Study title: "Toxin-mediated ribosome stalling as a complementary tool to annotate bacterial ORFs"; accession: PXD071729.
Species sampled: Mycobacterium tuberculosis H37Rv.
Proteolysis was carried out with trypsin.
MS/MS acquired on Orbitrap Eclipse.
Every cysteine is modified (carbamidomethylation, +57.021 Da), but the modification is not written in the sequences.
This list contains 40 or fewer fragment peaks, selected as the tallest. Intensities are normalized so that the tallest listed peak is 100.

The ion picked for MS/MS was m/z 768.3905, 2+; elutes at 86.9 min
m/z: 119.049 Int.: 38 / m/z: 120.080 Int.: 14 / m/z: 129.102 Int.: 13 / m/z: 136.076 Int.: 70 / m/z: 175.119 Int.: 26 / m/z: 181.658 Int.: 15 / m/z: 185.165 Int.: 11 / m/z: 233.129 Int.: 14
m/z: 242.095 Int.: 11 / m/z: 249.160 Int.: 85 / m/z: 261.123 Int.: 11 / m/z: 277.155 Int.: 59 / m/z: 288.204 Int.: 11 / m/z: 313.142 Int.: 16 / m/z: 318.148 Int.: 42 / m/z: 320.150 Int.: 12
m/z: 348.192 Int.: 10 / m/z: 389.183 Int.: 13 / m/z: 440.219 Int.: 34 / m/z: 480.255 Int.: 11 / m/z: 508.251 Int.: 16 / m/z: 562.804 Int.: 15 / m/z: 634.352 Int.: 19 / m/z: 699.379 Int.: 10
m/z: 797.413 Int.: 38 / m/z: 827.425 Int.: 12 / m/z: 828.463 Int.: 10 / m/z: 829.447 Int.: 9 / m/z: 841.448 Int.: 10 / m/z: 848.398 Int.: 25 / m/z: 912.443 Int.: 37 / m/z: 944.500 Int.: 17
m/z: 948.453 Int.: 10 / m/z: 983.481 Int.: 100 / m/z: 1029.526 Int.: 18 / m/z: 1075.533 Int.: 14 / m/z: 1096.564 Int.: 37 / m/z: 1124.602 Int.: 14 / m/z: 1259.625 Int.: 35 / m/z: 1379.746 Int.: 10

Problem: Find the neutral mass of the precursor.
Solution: Evaluating 2 × (m/z − 1.00728) gives 1534.766 Da.

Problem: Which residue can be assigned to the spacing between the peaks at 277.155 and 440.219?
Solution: With a residue mass of 163.063, tyrosine (Y) matches the gap of 163.064.

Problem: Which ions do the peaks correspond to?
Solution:
  175.119 y1 +R
  634.352 y6
  797.413 y7 +Y
  912.443 y8 +D
  983.481 y9 +A
  1096.564 y10 +I
  1259.625 y11 +Y
  277.155 b2 +YL
  440.219 b3 +Y
  249.160 a2
  348.192 internal YIA
  136.076 immonium Y

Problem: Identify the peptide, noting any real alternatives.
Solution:
  YLYIADYSGTITR (99%)